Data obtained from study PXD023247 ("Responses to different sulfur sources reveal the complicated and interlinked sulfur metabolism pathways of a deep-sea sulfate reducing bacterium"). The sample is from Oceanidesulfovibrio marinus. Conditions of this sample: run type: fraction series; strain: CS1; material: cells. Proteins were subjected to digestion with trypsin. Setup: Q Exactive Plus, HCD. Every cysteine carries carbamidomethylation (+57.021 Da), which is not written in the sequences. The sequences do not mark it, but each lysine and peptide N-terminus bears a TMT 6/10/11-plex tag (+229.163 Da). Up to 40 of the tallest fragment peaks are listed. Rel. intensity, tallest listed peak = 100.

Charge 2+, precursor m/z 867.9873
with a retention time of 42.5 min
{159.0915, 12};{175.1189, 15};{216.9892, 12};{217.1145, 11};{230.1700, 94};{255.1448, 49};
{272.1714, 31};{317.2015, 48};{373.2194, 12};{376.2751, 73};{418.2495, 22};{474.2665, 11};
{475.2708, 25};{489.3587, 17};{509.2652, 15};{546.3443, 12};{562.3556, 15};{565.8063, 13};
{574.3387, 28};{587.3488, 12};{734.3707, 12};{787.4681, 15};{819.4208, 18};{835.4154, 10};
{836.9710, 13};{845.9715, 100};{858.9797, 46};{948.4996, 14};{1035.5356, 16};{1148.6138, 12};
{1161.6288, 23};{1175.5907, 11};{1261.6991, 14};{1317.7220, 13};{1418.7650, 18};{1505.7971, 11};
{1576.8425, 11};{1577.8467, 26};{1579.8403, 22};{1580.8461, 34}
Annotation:
175.1189	y1
230.1700	intact tag
255.1448	y2-NH3
272.1714	y2
317.2015	b1
373.2194	y3
418.2495	b2
474.2665	y4
475.2708	b3
546.3443	a4
574.3387	b4
587.3488	y5
734.3707	b5
787.4681	y7
835.4154	b6
858.9797	p-H2O++
948.4996	b7
1035.5356	b8
1148.6138	b9
1161.6288	y10
1261.6991	b10
1317.7220	y12
1418.7650	y13
Top candidate: STGVCTLSILTTPR (0.99)
PTMs: only the fixed ones | Molecular formula: C71[13C]4H132N19[15N]O24S | Matched intensity: 57% | Cleavages seen: 13 of 13 | Species: Oceanidesulfovibrio marinus | Measured neutral mass: 1733.960 Da | Order not fixed by the main ion series: none